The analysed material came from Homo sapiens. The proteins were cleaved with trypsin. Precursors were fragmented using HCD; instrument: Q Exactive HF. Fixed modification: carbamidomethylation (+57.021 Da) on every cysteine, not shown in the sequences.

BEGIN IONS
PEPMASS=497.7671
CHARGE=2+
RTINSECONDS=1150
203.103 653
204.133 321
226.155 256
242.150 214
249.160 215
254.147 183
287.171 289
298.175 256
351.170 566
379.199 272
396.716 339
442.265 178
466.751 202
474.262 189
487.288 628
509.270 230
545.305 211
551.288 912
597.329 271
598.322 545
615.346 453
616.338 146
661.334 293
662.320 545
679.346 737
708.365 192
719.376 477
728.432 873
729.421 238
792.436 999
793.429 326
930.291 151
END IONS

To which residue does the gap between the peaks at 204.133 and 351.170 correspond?
Gap of 147.037 observed, consistent with residue mass 147.035 for methionine (M) with oxidation.

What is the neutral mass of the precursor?
The expression (m/z − 1.00728) × 2 evaluates to 993.520 Da.

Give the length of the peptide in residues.
8 residues.

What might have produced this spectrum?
{"TTLQK(+72.02)M(+15.99)GK": 0.90}

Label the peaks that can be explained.
203.103,b(2)
204.133,y(2)
242.150,int. LQ
287.171,y(3)-CH4SO
298.175,b(3)-H2O
351.170,y(3)
396.716,y(6)++
442.265,int. LQK(+72.02)
487.288,y(4)-CH4SO
551.288,y(4)
615.346,y(5)-CH4SO
662.320,y(5)-NH3
679.346,y(5)
728.432,y(6)-CH4SO
792.436,y(6)

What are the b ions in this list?
b2.

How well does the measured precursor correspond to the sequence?
Compared with the calculated m/z (497.7655), the error amounts to +3.2 ppm.

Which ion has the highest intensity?
m/z 792.436 is y(6): the last 6 residues (LQKMGK), charge 1+.

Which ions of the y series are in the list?
y2, y3, y4, y5 and y6.